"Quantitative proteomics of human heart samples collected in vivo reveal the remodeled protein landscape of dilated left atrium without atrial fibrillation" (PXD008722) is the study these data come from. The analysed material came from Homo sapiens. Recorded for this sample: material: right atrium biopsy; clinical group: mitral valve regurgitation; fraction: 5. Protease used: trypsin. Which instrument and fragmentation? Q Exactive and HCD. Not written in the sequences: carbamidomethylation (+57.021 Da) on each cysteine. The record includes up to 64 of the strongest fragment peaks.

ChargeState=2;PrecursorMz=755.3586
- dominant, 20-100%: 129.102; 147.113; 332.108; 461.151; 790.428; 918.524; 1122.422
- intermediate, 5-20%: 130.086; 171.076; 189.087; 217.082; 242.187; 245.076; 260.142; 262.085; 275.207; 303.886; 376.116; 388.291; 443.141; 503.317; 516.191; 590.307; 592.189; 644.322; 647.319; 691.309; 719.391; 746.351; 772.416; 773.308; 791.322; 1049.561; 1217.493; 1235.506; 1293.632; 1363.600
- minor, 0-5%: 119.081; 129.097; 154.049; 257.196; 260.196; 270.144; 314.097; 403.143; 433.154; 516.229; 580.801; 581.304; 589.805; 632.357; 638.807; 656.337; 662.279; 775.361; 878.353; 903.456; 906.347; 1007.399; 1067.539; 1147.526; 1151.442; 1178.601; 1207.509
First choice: SEDEMKASEDLKK [0.99]
Mods: none
Molecular formula: C61H104N16O26S
Calculated monoisotopic mass: 1508.7028 Da
Precursor neutral mass: 1508.703 Da
Residues whose order the peaks leave open: S1-E2
Peak annotations:
m/z 147.113: y1
m/z 275.207: y2
m/z 388.291: y3
m/z 503.317: y4
m/z 632.357: y5
m/z 719.391: y6
m/z 790.428: y7
m/z 918.524: y8
m/z 1049.561: y9
m/z 1178.601: y10
m/z 589.805: y10(2+)
m/z 1293.632: y11
m/z 647.319: y11(2+)
m/z 217.082: b2
m/z 332.108: b3
m/z 461.151: b4
m/z 592.189: b5
m/z 791.322: b7
m/z 878.353: b8
m/z 1007.399: b9
m/z 1122.422: b10
m/z 1235.506: b11
m/z 1363.600: b12
m/z 129.102: y1-H2O
m/z 130.086: y1-NH3
m/z 257.196: y2-H2O
m/z 772.416: y7-H2O
m/z 580.801: y10-H2O(2+)
m/z 638.807: y11-NH3(2+)
m/z 314.097: b3-H2O
m/z 443.141: b4-H2O
m/z 773.308: b7-H2O
m/z 1217.493: b11-H2O
m/z 189.087: a2
m/z 433.154: a4
m/z 1207.509: a11
m/z 746.351: prec-H2O(2+)
m/z 242.187: LK internal
m/z 245.076: ED internal
m/z 260.142: MK internal
m/z 376.116: DEM internal
m/z 403.143: ASED internal
m/z 581.304: y10-H2O(2+) isotope
m/z 590.307: y10(2+) isotope